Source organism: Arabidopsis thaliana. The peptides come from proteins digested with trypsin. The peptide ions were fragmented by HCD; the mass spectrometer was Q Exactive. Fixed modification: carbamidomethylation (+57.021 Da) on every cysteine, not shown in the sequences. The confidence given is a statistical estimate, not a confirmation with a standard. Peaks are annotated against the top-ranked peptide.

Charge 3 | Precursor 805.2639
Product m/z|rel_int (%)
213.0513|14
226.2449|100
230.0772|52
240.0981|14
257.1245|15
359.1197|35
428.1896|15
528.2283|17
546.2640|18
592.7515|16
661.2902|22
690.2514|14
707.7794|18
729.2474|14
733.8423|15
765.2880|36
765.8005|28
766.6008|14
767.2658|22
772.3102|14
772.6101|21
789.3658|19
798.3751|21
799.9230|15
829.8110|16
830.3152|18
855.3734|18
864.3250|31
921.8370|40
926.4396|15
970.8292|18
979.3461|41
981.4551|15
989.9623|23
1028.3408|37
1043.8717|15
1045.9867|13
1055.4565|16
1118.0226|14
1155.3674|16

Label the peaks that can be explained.
ion	m/z
y6	546.2640
y7	661.2902
y9	855.3734
y9^2	428.1896
y11	1055.4565
y11^2	528.2283
y12^2	592.7515
y14^2	707.7794
y15^2	765.2880
y16^2	829.8110
y18^2	970.8292
y19^2	1028.3408
b2	230.0772
b3	359.1197
y17-H3PO4^2	864.3250
y18-H3PO4^2	921.8370
y19-H3PO4^2	979.3461
y20-H3PO4^2	1043.8717
b2-NH3	213.0513
parent-H3PO4^3	772.6101
y16^2 M+1	830.3152

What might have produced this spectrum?
NDEDDS[Phospho]EDDDEAEGHDGEAGGR - 99%

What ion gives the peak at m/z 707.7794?
The ion y14^2 accounts for m/z 707.7794: the last 14 residues (DDEAEGHDGEAGGR), charge 2+.

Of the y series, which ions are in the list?
y6, y7, y9, y11, y12, y14, y15, y16, y18 and y19.

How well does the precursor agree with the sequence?
The expected m/z is 805.2651, making the error -1.5 ppm.

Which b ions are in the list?
b2 and b3.